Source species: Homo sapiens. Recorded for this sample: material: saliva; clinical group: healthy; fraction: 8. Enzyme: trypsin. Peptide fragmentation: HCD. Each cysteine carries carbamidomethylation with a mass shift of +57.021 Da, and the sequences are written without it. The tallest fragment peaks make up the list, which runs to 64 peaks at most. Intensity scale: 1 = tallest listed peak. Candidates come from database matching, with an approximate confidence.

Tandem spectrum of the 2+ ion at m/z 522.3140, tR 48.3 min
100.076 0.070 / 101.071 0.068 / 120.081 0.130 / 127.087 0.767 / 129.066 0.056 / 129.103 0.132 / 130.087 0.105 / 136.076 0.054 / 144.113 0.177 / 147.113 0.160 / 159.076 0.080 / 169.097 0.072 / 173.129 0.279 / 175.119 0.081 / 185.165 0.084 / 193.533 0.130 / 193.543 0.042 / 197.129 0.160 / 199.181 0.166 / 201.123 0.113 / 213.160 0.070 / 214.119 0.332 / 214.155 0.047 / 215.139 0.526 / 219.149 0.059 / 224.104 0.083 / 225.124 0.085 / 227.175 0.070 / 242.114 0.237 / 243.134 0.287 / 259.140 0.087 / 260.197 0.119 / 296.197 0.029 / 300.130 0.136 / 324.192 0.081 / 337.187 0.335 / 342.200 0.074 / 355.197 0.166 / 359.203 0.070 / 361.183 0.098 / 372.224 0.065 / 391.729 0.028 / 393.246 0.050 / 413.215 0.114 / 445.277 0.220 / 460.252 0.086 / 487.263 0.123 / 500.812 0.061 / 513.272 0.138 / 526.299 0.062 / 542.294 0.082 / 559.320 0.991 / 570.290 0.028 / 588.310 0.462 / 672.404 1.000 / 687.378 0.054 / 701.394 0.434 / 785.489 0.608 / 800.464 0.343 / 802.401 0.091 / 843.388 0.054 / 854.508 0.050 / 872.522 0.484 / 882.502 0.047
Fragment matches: 147.113 -> y1 | 260.197 -> y2 | 445.277 -> y4 | 559.320 -> y5 | 672.404 -> y6 | 785.489 -> y7 | 393.246 -> y7^2+ | 872.522 -> y8 | 259.140 -> b2 | 372.224 -> b3 | 129.103 -> y1-18 | 130.087 -> y1-17 | 542.294 -> y5-17 | 854.508 -> y8-18 | 242.114 -> b2-17 | 355.197 -> b3-17 | 144.113 -> a1 | 300.130 -> NGQ internal | 413.215 -> INGQ internal | 101.071 -> imm. Q
Top candidate: [Carbamyl]-KSLINGQIK (0.99)
Mods: carbamylation on the N-terminus
Elemental formula: C45H82N14O14
Error: -0.0 ppm
Intensity explained: 44%
Taxon: Homo sapiens
Observed mass: 1042.613 Da
Stretches of unproven order: G6-Q7